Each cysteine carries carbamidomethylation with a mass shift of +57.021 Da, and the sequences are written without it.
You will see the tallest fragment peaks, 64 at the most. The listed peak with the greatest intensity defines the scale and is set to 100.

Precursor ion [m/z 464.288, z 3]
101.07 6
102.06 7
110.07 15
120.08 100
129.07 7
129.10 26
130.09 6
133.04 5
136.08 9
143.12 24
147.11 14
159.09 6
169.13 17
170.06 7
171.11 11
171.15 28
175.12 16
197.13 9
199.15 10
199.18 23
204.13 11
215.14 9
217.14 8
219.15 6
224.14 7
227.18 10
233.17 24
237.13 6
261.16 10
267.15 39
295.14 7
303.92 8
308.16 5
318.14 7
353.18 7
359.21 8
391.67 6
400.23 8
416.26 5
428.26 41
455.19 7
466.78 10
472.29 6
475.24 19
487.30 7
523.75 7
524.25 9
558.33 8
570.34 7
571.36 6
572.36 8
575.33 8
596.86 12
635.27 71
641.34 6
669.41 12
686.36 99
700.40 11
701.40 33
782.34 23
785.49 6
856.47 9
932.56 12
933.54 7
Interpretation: VVFIFGPDKKLK (0.90)
Elemental formula: C69H111N15O15
Calculated monoisotopic mass: 1389.8384 Da
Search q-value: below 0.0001
Protein's organism: Mus musculus
Order taken from the database: F3-I4, G6-L11
Annotated peaks:
immonium F 120.08
y1-H2O+ 129.10
y1-NH3+ 130.09
y1+ 147.11
a2+ 171.15
b2+ 199.15
y8++ 466.78
y10++ 596.86
y7+ 785.49
y8+ 932.56
Probable co-eluting peptide: LLEVIPSR [z=2] - y1+ 175.12, b2+ 227.18, y3+ 359.21, y4+ 472.29, y5+ 571.36, y6+ 700.40

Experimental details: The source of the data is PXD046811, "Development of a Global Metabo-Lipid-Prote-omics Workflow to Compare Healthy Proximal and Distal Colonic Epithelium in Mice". Biological source: Mus musculus. The sample: genotype: wild type; health: healthy. The digest was prepared with trypsin. Fragmentation was carried out by HCD, with Q Exactive HF-X as the instrument.